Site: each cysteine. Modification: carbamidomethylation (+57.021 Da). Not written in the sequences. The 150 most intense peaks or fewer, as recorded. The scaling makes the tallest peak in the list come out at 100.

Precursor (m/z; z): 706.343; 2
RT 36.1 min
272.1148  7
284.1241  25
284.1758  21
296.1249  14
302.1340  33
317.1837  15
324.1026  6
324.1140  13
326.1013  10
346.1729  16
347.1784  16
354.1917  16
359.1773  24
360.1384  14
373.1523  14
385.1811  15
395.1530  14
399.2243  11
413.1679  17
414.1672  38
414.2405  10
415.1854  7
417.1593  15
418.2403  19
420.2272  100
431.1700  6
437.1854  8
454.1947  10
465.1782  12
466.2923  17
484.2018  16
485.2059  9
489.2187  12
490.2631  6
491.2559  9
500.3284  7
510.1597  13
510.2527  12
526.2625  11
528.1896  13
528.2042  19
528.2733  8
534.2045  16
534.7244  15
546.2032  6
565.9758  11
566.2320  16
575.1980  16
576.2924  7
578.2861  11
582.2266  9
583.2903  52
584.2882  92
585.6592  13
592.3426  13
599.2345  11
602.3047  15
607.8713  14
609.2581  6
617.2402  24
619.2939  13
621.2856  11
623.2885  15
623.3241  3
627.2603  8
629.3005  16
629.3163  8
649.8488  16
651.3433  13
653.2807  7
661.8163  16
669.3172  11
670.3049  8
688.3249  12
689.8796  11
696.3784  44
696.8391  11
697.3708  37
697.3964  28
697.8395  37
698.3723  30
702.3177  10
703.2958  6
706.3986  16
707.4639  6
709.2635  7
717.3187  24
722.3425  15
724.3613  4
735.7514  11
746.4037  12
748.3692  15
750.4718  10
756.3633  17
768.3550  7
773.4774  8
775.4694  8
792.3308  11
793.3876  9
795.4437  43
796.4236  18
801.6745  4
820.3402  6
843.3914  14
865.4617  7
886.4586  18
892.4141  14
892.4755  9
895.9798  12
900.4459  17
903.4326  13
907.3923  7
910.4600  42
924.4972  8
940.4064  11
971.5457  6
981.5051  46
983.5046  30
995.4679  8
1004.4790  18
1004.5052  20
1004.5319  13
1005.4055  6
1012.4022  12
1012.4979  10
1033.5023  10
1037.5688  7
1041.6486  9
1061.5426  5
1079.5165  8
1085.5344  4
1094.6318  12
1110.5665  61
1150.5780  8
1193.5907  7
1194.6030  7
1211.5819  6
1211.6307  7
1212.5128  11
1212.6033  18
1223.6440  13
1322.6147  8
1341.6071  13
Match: AETEADVLYCLK
Match confidence: 99%
Competing matches: none found
Calculated mass: 1410.6701 Da
Backbone bonds with an ion: 6 of 11
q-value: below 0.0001
From protein: dTTP/UTP pyrophosphatase (CC_2342, Q9A5V5)
Protein positions: 86-97
Stretches of unproven order: A1-T3, A5-D6, C10-K12
Assigned peaks: 284.1241 b3-H2O; 302.1340 b3; 360.1384 int(ETE); 399.2243 int(ADVL); 413.1679 b4-H2O; 417.1593 int(TEAD); 420.2272 y3; 437.1854 int(LYC); 484.2018 b5-H2O; 485.2059 b5-H2O M+1; 491.2559 y8 2+; 583.2903 y4; 599.2345 b6-H2O; 617.2402 b6; 661.8163 y11-H2O 2+; 696.3784 y5; 795.4437 y6; 981.5051 y8; 1193.5907 y10-H2O; 1194.6030 y10-H2O M+1

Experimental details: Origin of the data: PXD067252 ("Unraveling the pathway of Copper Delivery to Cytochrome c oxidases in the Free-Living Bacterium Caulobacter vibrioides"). Organism of origin: Caulobacter vibrioides NA1000. Conditions of this sample: strain: NA1000; material: whole cells. The proteins underwent trypsin digestion. Data acquired on timsTOF Pro.